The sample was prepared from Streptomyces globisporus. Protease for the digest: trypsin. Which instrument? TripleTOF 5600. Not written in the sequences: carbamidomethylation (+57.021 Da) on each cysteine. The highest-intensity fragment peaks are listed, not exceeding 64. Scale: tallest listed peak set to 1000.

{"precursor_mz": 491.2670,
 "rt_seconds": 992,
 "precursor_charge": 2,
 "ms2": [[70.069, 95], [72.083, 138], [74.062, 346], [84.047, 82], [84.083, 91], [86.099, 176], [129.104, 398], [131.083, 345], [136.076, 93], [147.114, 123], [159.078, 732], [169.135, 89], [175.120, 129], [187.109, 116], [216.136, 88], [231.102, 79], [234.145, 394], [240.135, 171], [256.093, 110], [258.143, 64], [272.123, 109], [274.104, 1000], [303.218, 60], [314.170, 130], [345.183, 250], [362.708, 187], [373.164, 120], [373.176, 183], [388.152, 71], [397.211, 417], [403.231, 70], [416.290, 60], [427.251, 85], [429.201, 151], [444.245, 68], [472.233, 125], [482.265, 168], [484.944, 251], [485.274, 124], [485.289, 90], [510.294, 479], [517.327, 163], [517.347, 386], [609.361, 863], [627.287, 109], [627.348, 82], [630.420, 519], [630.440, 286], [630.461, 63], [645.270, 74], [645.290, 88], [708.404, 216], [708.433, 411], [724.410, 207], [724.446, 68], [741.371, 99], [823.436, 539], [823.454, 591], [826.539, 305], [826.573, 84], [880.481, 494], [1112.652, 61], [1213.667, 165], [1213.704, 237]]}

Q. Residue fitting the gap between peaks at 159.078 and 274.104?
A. A gap of 115.026 fits aspartate (D), residue mass 115.027.

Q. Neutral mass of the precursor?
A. 980.519 Da, calculated as (m/z − 1.00728) × 2.

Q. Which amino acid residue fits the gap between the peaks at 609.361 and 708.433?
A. gap=99.072; residue=valine (V); residue mass=99.068

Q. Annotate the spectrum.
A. 147.114 y1 +K, 234.145 y2 +S, 397.211 y3 +Y, 510.294 y4 +L, 609.361 y5 +V, 708.433 y6 +V, 823.454 y7 +D, 880.481 y8 +G, 159.078 b2 +TG, 274.104 b3 +D, 373.176 b4 +V, 472.233 b5 +V, 129.104 y1-H2O, 216.136 y2-H2O, 403.231 y7-H2O++, 256.093 b3-H2O, 131.083 a2, 444.245 a5, 482.265 parent-H2O++, 272.123 int. GDV, 314.170 int. DVV, 72.083 imm. V, 86.099 imm. L/I, 136.076 imm. Y

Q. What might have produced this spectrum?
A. TGDVVLYSK
Confidence: high, 99%

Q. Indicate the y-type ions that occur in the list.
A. y1, y2, y3, y4, y5, y6, y7 and y8.

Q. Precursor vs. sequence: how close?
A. The theoretical m/z is 491.2662, which gives an error of +1.6 ppm.